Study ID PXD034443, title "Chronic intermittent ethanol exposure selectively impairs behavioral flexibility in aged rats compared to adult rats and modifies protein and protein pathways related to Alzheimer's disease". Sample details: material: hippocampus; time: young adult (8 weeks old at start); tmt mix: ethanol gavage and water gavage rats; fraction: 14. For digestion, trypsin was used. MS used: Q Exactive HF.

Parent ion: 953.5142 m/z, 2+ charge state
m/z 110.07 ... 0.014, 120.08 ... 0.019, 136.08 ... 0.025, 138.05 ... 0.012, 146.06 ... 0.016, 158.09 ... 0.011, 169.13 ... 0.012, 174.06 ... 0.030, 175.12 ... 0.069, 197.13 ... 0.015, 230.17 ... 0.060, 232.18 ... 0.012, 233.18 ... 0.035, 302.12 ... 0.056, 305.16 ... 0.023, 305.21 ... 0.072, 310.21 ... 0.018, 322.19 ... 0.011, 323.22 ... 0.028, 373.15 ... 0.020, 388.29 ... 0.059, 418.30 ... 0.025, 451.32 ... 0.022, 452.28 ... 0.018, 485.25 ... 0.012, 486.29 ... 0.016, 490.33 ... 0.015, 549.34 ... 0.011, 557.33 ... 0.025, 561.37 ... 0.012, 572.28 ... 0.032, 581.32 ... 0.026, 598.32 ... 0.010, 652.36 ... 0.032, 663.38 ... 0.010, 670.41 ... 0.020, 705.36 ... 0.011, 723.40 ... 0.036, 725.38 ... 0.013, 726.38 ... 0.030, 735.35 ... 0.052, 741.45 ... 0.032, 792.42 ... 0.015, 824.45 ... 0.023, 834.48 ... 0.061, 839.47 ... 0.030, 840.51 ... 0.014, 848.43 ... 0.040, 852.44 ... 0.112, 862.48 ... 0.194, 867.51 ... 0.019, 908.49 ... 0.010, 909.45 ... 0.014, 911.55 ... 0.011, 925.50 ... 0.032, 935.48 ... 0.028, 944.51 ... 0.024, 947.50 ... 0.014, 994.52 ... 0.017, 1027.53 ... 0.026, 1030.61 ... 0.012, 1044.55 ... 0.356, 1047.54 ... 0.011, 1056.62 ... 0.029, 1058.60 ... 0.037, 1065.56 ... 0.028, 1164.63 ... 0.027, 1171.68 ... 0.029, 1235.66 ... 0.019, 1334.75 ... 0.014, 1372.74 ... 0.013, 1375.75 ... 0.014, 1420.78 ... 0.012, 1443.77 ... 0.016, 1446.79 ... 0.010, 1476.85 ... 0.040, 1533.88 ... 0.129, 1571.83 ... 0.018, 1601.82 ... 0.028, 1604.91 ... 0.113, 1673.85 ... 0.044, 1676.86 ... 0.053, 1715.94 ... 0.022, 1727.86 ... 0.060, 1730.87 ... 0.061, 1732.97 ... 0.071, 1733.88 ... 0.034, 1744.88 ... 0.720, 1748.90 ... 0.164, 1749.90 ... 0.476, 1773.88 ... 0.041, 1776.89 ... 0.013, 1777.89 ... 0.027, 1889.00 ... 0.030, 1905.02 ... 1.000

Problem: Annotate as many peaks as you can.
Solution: 175.12 [y1] | 322.19 [y2] | 485.25 [y3] | 572.28 [y4] | 735.35 [y5] | 848.43 [y6] | 947.50 [y7] | 1044.55 [y8] | 1476.85 [y9] | 1533.88 [y10] | 1604.91 [y11] | 1732.97 [y12] | 174.06 [b1] | 302.12 [b2] | 373.15 [b3] | 862.48 [b5] | 1058.60 [b7] | 1171.68 [b8] | 1334.75 [b9] | 158.09 [y1-NH3] | 305.16 [y2-NH3] | 1027.53 [y8-NH3] | 1715.94 [y12-NH3] | 146.06 [a1] | 834.48 [a5] | 1030.61 [a7] | 944.51 [parent-H2O++] | 310.21 [internal PVL] | 561.37 [internal AGK(tmtpro)] | 120.08 [imm. F] | 136.08 [imm. Y] | 305.21 [tag ion]

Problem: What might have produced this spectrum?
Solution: (ac)-MQAGK(tmtpro)PVLYSYFR [confident]

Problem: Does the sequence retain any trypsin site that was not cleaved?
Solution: Zero.

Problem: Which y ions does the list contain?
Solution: y1, y2, y3, y4, y5, y6, y7, y8, y9, y10, y11 and y12.